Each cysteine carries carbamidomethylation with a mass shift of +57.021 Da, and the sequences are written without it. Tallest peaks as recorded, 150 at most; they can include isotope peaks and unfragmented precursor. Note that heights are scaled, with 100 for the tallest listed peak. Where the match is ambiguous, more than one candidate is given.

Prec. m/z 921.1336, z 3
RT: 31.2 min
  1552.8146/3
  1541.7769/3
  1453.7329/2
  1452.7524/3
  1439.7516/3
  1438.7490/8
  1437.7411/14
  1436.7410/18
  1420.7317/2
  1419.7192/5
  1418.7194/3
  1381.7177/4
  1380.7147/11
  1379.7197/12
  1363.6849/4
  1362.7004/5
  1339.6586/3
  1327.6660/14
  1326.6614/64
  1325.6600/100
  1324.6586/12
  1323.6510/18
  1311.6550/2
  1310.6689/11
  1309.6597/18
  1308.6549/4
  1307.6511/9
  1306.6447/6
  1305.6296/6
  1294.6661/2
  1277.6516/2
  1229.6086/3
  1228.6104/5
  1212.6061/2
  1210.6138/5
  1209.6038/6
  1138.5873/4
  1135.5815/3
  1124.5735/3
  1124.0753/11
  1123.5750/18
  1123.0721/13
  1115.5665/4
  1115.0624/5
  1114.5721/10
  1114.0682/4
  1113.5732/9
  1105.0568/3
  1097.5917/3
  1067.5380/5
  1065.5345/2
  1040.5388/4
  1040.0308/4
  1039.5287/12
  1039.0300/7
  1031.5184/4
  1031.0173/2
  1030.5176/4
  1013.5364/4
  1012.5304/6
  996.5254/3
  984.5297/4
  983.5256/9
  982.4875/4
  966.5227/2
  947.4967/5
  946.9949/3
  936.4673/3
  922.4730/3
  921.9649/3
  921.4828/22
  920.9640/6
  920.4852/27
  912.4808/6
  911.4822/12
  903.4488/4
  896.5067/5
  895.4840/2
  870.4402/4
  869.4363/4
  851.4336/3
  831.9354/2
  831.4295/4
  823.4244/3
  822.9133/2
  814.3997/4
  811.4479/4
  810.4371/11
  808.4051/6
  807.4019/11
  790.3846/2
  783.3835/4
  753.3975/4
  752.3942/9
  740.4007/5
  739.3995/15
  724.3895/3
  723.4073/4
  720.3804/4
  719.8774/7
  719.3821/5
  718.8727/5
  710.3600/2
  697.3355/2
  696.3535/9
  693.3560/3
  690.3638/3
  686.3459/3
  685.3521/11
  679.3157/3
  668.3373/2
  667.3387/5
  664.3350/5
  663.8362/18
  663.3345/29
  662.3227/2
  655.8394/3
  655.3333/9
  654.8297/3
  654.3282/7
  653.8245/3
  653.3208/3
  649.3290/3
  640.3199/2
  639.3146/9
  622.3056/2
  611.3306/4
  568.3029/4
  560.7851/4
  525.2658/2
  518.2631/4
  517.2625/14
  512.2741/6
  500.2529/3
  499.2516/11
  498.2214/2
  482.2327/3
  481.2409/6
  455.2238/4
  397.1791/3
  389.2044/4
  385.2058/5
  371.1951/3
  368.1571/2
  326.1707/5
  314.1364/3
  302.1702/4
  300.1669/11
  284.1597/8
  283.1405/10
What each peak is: none made
Putative peptide: no reliable match
Observed mass: 2760.379 Da

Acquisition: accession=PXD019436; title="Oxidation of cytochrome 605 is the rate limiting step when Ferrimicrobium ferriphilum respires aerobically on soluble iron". Taxonomy: Ferrimicrobium acidiphilum DSM 19497. Recorded for this sample: strain: DSM 19497; material: cells. The digesting enzyme was trypsin. Tandem mass spectra were obtained on Orbitrap Fusion by means of HCD fragmentation.